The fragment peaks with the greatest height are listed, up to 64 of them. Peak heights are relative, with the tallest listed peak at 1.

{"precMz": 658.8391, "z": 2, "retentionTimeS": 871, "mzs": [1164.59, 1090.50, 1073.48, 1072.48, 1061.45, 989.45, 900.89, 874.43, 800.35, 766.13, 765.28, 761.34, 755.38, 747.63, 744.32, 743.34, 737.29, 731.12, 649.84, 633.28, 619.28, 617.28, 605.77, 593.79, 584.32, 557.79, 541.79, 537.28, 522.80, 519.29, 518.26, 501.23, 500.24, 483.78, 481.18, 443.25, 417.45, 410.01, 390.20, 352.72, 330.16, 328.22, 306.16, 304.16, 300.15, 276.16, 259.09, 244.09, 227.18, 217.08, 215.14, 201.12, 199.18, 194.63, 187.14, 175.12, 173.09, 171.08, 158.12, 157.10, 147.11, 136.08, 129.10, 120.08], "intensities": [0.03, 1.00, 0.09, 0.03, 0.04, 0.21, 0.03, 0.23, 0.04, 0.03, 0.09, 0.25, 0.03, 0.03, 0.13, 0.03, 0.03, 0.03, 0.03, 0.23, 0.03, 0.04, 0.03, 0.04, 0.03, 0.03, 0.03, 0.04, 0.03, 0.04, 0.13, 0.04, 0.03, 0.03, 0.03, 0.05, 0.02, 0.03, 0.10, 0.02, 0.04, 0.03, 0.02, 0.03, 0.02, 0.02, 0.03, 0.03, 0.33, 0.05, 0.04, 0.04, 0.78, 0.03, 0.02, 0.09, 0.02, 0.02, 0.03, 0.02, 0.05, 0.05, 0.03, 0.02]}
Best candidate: LITDLQDQNQ(+0.98)K
Assignment confidence: 98%
PTMs: deamidation on Q10
Calculated monoisotopic mass: 1315.6620 Da
Share of listed intensity explained: 76%
Cleavages seen: 9 of 10
Protein match: Kinesin-1 heavy chain (KIF5B, P33176)
Protein's organism: Homo sapiens
Measured neutral mass: 1315.664 Da
Fragment assignments: 1090.50 y9, 199.18 a2, 227.18 b2, 761.34 y6, 874.43 y7, 633.28 y5, 989.45 y8, 518.26 y4, 744.32 y6-NH3, 390.20 y3, 1073.48 y9-NH3, 217.08 internal TD, 147.11 y1, 443.25 b4, 501.23 y4-NH3, 215.14 internal IT, 593.79 y10-NH3²⁺, 330.16 internal ITD, 129.10 y1-H2O, 743.34 y6-H2O, 1072.48 y9-H2O, 244.09 internal QD, 328.22 b3, 500.24 y4-H2O, 187.14 internal IT-CO, 276.16 y2

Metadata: The material is from Homo sapiens. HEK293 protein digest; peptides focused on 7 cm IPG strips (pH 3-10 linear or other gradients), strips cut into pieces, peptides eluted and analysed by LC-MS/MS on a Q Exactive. Recorded for this sample: run type: fraction series; strain: HEK293; material: cells; fraction: 06. Digest: trypsin. The technique used to fragment the peptides was HCD.